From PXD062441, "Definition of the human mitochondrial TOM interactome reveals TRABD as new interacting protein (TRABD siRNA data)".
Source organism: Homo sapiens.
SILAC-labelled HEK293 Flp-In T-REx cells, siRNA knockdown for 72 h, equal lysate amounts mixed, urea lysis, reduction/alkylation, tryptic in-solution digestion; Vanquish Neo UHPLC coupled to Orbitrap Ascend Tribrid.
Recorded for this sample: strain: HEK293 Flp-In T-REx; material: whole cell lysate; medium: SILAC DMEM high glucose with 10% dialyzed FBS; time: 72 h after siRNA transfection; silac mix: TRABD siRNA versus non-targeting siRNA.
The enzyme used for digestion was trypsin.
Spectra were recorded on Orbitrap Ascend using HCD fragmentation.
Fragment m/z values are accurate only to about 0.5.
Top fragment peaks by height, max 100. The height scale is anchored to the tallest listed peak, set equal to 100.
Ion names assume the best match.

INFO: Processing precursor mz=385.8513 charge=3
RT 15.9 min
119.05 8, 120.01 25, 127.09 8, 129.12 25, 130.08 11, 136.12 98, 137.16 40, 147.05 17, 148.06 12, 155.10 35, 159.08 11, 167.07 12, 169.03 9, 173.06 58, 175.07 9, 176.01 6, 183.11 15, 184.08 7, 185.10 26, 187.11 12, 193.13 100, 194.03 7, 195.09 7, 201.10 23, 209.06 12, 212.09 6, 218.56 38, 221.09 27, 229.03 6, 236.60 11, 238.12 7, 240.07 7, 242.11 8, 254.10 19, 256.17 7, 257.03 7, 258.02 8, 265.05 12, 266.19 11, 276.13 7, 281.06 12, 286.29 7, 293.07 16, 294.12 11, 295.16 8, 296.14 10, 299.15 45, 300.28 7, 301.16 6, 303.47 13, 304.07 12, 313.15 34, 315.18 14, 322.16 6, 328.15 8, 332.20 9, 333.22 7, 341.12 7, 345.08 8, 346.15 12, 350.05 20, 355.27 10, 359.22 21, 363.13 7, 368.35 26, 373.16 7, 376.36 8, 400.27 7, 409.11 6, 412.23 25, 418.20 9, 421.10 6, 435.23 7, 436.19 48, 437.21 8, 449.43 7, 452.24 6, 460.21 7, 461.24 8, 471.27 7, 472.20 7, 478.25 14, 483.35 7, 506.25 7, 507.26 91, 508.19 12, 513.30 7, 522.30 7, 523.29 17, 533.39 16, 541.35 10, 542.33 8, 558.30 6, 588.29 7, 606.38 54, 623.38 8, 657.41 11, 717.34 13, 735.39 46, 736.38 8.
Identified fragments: 136.12 imm Y, 167.07 y1-H2O, 173.06 a2, 183.11 b2-H2O, 185.10 y1, 201.10 b2, 218.56 y4²⁺, 242.11 y2, 254.10 y5²⁺, 258.02 b3, 299.15 y3, 368.35 y7²⁺, 418.20 y4-H2O, 421.10 b4, 436.19 y4, 437.21 y4 M+1, 478.25 y9²⁺, 507.26 y5, 508.19 y5 M+1, 606.38 y6, 735.39 y7, 736.38 y7 M+1
Call: AEGYEVAHGGR(+10)
Confidence: confident
Chemical formula: C42[13C]6H72N12[15N]4O17
Theoretical neutral mass: 1154.5344 Da
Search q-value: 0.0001
Protein: Serine/threonine-protein phosphatase 5 (PPP5C, P53041)
Location: 431-441
Organism: Homo sapiens
Neutral mass: 1154.532 Da
Order not fixed by the main ion series: A1-E2